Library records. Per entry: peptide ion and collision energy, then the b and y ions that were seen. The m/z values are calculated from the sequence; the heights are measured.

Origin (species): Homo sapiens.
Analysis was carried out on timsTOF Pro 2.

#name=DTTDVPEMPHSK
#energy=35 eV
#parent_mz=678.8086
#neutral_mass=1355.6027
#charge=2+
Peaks
433.157 ... 30 b(4)
468.257 ... 39 y(4)
532.225 ... 56 b(5)
599.297 ... 35 y(5)
728.340 ... 100 y(6)
825.392 ... 77 y(7)
924.461 ... 68 y(8)
1039.488 ... 17 y(9)

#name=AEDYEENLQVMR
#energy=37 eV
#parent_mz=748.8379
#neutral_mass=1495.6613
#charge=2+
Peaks
201.087 ... 45 b(2)
306.159 ... 73 y(2)
316.114 ... 39 b(3)
405.228 ... 80 y(3)
479.177 ... 83 b(4)
533.286 ... 65 y(4)
608.220 ... 100 b(5)
646.370 ... 55 y(5)
737.262 ... 58 b(6)
760.413 ... 56 y(6)
851.305 ... 51 b(7)
889.456 ... 93 y(7)
964.389 ... 6 b(8)
1018.499 ... 91 y(8)
1181.562 ... 97 y(9)

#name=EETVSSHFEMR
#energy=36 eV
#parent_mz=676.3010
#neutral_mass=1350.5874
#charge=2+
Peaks
360.140 ... 100 b(3)
435.202 ... 28 y(3)
459.209 ... 44 b(4)
582.270 ... 80 y(4)
719.329 ... 49 y(5)
770.332 ... 34 b(7)
806.361 ... 82 y(6)
893.393 ... 62 y(7)
917.400 ... 36 b(8)
992.462 ... 55 y(8)
1046.443 ... 32 b(9)
1093.510 ... 48 y(9)

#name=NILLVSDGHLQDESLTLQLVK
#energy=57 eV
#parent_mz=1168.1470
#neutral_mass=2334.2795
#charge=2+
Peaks
341.218 ... 44 b(3)
454.302 ... 46 b(4)
487.324 ... 100 y(4)
553.371 ... 26 b(5)
600.408 ... 33 y(5)
640.403 ... 66 b(6)
701.456 ... 39 y(6)
814.540 ... 22 y(7)
901.572 ... 26 y(8)
949.510 ... 38 b(9)
1030.614 ... 4 y(9)
1062.594 ... 39 b(10)
1190.653 ... 42 b(11)
1273.700 ... 22 y(11)
1305.680 ... 31 b(12)
1434.722 ... 4 b(13)
1580.864 ... 16 y(14)
1695.891 ... 11 y(15)